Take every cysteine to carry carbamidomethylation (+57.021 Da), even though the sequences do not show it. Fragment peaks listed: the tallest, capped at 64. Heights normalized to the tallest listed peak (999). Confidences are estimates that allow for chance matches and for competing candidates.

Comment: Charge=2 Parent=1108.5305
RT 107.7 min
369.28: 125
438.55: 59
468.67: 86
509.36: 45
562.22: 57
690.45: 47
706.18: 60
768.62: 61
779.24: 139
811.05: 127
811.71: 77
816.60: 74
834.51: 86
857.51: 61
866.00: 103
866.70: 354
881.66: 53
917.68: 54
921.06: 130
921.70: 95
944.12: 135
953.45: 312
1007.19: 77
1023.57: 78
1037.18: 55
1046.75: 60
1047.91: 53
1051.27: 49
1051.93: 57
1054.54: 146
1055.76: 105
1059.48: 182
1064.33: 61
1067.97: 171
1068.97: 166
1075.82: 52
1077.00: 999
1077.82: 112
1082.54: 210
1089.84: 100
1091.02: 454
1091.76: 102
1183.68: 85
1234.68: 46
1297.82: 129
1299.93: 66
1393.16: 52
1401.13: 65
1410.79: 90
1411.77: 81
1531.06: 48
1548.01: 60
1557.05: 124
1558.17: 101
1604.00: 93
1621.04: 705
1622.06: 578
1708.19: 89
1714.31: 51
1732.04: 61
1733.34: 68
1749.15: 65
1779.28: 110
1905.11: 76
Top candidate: (fo)-SPVGVQPILNEHTFCAGM(ox)SK (confidence 80%); alternatively S(fo)PVGVQPILNEHTFCAGM(ox)SK (confidence 10%)
The site of the modification is ambiguous.
From protein: Haptoglobin (HP, P00738) | Location: 326-345 | Observed mass: 2215.046 Da
Identified fragments under the best match:
369.28: 125 [b4]
438.55: 59 [y4]
468.67: 86 [b5]
509.36: 45 [y5]
562.22: 57 [unassigned]
690.45: 47 [unassigned]
706.18: 60 [y12^2+]
768.62: 61 [unassigned]
779.24: 139 [unassigned]
811.05: 127 [y14^2+]
811.71: 77 [unassigned]
816.60: 74 [y7]
834.51: 86 [unassigned]
857.51: 61 [unassigned]
866.00: 103 [unassigned]
866.70: 354 [unassigned]
881.66: 53 [unassigned]
917.68: 54 [y8]
921.06: 130 [unassigned]
921.70: 95 [unassigned]
944.12: 135 [unassigned]
953.45: 312 [y17^2+]
1007.19: 77 [unassigned]
1023.57: 78 [unassigned]
1037.18: 55 [unassigned]
1046.75: 60 [unassigned]
1047.91: 53 [unassigned]
1051.27: 49 [y19^2+]
1051.93: 57 [unassigned]
1054.54: 146 [y9]
1055.76: 105 [unassigned]
1059.48: 182 [unassigned]
1064.33: 61 [unassigned]
1067.97: 171 [unassigned]
1068.97: 166 [unassigned]
1075.82: 52 [unassigned]
1077.00: 999 [unassigned]
1077.82: 112 [unassigned]
1082.54: 210 [unassigned]
1089.84: 100 [unassigned]
1091.02: 454 [unassigned]
1091.76: 102 [unassigned]
1183.68: 85 [y10]
1234.68: 46 [unassigned]
1297.82: 129 [y11]
1299.93: 66 [b12]
1393.16: 52 [unassigned]
1401.13: 65 [b13]
1410.79: 90 [y12]
1411.77: 81 [y12 isotope]
1531.06: 48 [b14-NH3]
1548.01: 60 [b14]
1557.05: 124 [unassigned]
1558.17: 101 [unassigned]
1604.00: 93 [y14-NH3]
1621.04: 705 [y14]
1622.06: 578 [y14 isotope]
1708.19: 89 [b15]
1714.31: 51 [unassigned]
1732.04: 61 [y15-NH3]
1733.34: 68 [unassigned]
1749.15: 65 [y15]
1779.28: 110 [b16]
1905.11: 76 [y17]

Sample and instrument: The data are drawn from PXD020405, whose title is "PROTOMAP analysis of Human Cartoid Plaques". Source species: Homo sapiens. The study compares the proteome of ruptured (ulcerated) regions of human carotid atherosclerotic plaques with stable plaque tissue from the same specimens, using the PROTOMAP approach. The protease here was trypsin. Fragmentation type: CID. Fragment tolerance: 0.5 m/z.